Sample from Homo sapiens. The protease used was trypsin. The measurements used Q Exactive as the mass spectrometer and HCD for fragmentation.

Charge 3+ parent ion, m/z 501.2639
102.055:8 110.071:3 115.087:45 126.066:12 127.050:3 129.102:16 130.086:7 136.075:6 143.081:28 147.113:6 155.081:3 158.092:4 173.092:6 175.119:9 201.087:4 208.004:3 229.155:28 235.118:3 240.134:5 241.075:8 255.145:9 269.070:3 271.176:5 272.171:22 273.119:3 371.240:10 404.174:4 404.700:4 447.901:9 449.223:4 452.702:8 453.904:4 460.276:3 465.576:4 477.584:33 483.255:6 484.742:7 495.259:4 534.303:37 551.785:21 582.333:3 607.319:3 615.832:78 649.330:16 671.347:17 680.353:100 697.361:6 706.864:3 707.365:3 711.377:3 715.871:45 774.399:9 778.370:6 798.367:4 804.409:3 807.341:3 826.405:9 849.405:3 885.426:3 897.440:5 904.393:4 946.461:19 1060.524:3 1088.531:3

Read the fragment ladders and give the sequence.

Since the precursor at m/z 501.2639 has charge 3+, its neutral mass is 1500.770 Da.

y ladder as read from the C-terminus, with water plus a proton (19.018) as the base:
y1 175.119: +156.101 = R
y2 272.171: +97.052 = P
y3 371.240: +99.069 = V
y4 534.303: +163.063 = Y
y5 649.330: +115.027 = D
y6 778.370: +129.040 = E
y7 849.405: +71.035 = A
y8 946.461: +97.056 = P
Delta (MH+ - last y): 555.32 = a gap of unknown composition

Putting the steps together: (555.32 Da)PAEDYVPR. This is not a full sequence.

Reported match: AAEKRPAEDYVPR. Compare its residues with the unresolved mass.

555.32: AAEKR, 555.313 by calculation
Total: 1500.768 Da calculated, 1500.770 Da from the precursor.

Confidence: confident, 99%
Ion assignments:
175.119  y1
272.171  y2
371.240  y3
534.303  y4
649.330  y5
778.370  y6
849.405  y7
946.461  y8
551.785  y9++
615.832  y10++
680.353  y11++
453.904  y11+++
715.871  y12++
477.584  y12+++
143.081  b2
484.742  b9++
158.092  y1-NH3
255.145  y2-NH3
607.319  y10-NH3++
671.347  y11-H2O++
706.864  y12-H2O++
707.365  y12-NH3++
115.087  a2
495.259  precursor-H2O+++
173.092  internal AE-CO
201.087  internal AE
102.055  imm(E)
136.075  imm(Y)